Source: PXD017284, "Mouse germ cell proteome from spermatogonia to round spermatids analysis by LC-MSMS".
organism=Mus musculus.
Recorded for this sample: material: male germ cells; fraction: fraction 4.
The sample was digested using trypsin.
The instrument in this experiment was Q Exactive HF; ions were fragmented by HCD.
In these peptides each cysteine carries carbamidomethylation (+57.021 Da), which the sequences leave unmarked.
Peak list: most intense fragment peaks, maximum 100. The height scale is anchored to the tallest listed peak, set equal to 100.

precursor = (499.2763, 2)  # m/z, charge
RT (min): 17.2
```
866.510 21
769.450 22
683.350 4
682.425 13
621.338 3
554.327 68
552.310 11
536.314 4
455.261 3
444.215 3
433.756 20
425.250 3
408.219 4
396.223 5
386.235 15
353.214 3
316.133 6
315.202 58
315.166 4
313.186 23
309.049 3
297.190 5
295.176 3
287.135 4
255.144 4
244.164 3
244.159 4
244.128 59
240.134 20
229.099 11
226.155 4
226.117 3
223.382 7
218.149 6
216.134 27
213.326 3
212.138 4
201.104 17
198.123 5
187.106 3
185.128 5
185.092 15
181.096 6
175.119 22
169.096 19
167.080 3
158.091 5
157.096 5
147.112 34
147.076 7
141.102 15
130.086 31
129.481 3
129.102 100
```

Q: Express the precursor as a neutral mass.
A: Multiplying (m/z − 1.00728) by 2 gives a neutral mass of 996.538 Da.

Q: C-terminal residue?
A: Residue: lysine (K).

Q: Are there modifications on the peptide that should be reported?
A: No reportable modification.

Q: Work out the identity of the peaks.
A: 147.11 [y1], 218.15 [y2], 315.20 [y3], 386.24 [y4], 554.33 [y6], 682.43 [y7], 769.45 [y8], 866.51 [y9], 433.76 [y9++], 229.10 [b2], 316.13 [b3], 683.35 [b7], 129.10 [y1-H2O], 130.09 [y1-NH3], 297.19 [y3-H2O], 201.10 [a2], 141.10 [int(PA-CO)], 157.10 [int(PS-CO)], 167.08 [int(PS-H2O)], 169.10 [int(PA)], 185.09 [int(PS)], 198.12 [int(SK-H2O)], 216.13 [int(SK)], 226.16 [int(KP)], 240.13 [int(PAA)], 295.18 [int(PSK-H2O)], 313.19 [int(PSK)], 408.22 [int(PAAPA)], 552.31 [int(PSKPAA)]

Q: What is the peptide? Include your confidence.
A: MPSKPAAPAK
Posterior probability: 99%